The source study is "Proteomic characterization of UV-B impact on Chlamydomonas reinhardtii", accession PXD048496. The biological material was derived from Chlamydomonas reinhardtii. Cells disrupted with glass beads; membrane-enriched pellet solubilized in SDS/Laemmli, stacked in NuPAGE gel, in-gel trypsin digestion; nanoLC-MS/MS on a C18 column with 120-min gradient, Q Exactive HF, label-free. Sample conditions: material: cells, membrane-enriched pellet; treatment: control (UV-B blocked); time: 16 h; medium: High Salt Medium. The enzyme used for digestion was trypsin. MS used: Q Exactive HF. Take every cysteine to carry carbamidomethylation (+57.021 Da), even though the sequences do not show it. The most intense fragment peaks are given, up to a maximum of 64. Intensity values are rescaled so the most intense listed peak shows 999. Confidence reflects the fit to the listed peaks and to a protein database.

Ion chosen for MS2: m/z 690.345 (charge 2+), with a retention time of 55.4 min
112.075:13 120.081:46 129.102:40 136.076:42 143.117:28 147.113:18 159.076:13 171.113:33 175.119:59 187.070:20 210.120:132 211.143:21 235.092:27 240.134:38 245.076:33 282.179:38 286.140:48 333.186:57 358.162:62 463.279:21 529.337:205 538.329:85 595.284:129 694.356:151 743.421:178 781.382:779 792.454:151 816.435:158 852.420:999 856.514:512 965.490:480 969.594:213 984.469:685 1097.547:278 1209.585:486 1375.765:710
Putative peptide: AVDELASVFDTGR - secure
Modified residues: none; Calculated mass: 1378.6729 Da; Share of listed intensity explained: 42%; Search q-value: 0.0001; Taxon: Chlamydomonas reinhardtii; Neutral mass: 1378.675 Da
Peak identities: 120.08 = imm. F | 143.12 = a2 | 159.08 = int(AS) | 171.11 = b2 | 175.12 = y1 | 245.08 = int(DE) | 286.14 = b3 | 333.19 = y3 | 358.16 = int(DEL) | 595.28 = y5 | 694.36 = y6 | 781.38 = y7 | 852.42 = y8 | 1209.59 = y11